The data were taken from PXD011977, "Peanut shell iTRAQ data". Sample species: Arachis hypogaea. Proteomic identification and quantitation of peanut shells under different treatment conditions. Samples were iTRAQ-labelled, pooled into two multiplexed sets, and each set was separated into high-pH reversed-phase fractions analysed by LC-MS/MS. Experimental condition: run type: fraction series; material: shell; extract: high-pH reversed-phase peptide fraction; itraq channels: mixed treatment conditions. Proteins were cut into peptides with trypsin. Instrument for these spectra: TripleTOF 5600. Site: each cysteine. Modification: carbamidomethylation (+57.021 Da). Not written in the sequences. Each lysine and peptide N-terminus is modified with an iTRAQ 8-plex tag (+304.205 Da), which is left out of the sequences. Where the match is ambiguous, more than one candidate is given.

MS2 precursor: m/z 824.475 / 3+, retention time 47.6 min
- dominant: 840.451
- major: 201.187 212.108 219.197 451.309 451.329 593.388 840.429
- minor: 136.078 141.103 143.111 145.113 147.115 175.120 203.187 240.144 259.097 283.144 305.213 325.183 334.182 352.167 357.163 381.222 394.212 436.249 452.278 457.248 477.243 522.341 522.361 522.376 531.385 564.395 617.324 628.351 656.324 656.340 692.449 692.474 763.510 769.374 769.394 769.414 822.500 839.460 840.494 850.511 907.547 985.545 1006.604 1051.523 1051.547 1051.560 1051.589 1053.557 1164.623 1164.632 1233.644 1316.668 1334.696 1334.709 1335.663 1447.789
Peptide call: MGYIAPNLSTIVGSAVAAK, confident, 99%
Chemical formula: C97[13C]14H187N27[15N]2O31S
Calculated mass: 2470.4079 Da
Bond coverage: 14 of 18
Observed mass: 2470.403 Da
Assigned peaks: 136.078: imm Y, 305.213: cleaved tag, 325.183: internal-PNL, 436.249: b1, 451.309: y1, 522.361: y2, 593.388: y3, 628.351: a3, 656.340: b3, 692.449: y4, 763.510: y5, 769.414: b4, 840.451: b5, 850.511: y6, 907.547: y7, 1006.604: y8, 1051.560: b7, 1164.632: b8, 1233.644: b9-H2O, 1334.709: b10-H2O, 1335.663: b10-NH3, 1447.789: b11-H2O